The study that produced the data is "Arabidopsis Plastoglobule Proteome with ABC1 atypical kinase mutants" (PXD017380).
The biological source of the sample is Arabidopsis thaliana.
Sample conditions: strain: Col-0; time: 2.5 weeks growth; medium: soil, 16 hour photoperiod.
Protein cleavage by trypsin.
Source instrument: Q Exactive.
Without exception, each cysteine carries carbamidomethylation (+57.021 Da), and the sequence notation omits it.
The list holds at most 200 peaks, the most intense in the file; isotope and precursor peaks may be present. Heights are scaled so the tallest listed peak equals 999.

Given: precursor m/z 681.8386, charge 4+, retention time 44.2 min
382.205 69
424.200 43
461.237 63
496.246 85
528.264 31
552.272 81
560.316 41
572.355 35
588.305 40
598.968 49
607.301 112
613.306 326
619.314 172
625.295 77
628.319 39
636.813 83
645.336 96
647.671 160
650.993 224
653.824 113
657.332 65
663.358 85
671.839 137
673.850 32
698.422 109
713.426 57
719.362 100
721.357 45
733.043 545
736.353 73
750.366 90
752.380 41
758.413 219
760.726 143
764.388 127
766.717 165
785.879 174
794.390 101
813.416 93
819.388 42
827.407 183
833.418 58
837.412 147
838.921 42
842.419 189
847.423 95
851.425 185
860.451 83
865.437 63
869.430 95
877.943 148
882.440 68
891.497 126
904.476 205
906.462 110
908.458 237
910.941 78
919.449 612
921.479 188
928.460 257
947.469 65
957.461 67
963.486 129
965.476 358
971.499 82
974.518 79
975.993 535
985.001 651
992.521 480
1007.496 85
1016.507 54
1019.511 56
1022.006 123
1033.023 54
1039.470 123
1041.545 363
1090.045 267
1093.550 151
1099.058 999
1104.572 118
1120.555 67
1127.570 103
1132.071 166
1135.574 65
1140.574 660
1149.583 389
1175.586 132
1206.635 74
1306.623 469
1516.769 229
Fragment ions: 1099.06 = b20(2+), 1140.57 = b21-18(2+), 985.00 = b18(2+), 919.45 = b17-18(2+), 733.04 = b20(3+), 975.99 = b18-18(2+), 1306.62 = b12, 1149.58 = b21(2+), 1041.55 = b19(2+), 1090.05 = b20-18(2+), 928.46 = b17(2+), 1516.77 = b14, 851.43 = y8-18, 827.41 = b15(2+), 619.31 = b17(3+), 766.72 = b21(3+), 877.94 = b16(2+), 1022.01 = y19(2+), 1104.57 = b10, 653.82 = b12(2+), 869.43 = y8, 750.37 = b14-17(2+), 496.25 = b5, 736.35 = b7-17, 382.21 = b4, 1033.02 = b19-17(2+)
First choice: GPLNNWATHLSDPLHTTIIDTFSSS, 99%
Modified residues: none | Molecular formula: C121H182N32O40 | Mass error: +2.3 ppm | Bonds covered: 13 of 24 | Observed mass: 2723.325 Da | Order taken from the database: G1-N4, A7-L10, S11-D12, P13-L14, F22-S25